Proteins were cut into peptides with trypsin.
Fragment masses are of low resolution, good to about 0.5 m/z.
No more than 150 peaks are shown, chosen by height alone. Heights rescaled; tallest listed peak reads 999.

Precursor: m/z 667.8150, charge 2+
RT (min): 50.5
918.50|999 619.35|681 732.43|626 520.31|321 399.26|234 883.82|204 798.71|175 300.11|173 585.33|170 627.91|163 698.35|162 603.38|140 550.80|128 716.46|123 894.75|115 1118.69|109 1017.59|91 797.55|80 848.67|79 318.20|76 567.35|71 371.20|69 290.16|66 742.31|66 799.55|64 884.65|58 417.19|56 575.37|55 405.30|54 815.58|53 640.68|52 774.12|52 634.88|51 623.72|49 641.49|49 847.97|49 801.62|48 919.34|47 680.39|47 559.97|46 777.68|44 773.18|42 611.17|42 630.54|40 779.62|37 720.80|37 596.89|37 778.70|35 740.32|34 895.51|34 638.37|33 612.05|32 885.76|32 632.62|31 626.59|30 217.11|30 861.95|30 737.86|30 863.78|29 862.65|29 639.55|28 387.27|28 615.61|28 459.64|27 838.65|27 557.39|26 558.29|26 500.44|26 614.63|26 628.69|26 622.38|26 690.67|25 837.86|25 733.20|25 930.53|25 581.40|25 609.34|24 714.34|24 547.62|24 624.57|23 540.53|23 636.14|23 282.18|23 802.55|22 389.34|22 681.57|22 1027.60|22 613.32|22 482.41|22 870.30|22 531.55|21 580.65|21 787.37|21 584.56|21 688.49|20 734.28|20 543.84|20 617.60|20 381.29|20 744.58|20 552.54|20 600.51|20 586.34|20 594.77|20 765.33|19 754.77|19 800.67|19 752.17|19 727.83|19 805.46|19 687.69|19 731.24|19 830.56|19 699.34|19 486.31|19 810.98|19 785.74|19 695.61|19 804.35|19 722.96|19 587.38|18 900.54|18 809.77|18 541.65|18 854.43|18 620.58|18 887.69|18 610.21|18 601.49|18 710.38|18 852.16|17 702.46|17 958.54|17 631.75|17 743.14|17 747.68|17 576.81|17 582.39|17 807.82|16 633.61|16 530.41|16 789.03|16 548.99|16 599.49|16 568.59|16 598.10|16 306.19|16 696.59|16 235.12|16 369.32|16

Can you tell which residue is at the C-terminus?
Arginine, R.

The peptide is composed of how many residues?
Residues: 11.

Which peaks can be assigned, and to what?
y3 +DDR: 405.30
y4 +D: 520.31
y5 +V: 619.35
y6 +I: 732.43
y7 +W: 918.50
y8 +V: 1017.59
y9 +T: 1118.69
b2 +SE: 217.11
b3 +T: 318.20
b4 +V: 417.19
b5 +W: 603.38
b6 +I: 716.46
b7 +V: 815.58
b8 +D: 930.53
y3-H2O: 387.27
y9-H2O^2: 550.80
b3-H2O: 300.11
b4-H2O: 399.26
b5-H2O: 585.33
b6-H2O: 698.35
b7-H2O: 797.55
b9-H2O: 1027.60
a4: 389.34
b5-H2O 13C: 586.34
b6-H2O 13C: 699.34
y7 13C: 919.34

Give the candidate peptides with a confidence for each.
SETVWIVDDDR
P(correct): 99%
Close rivals: none found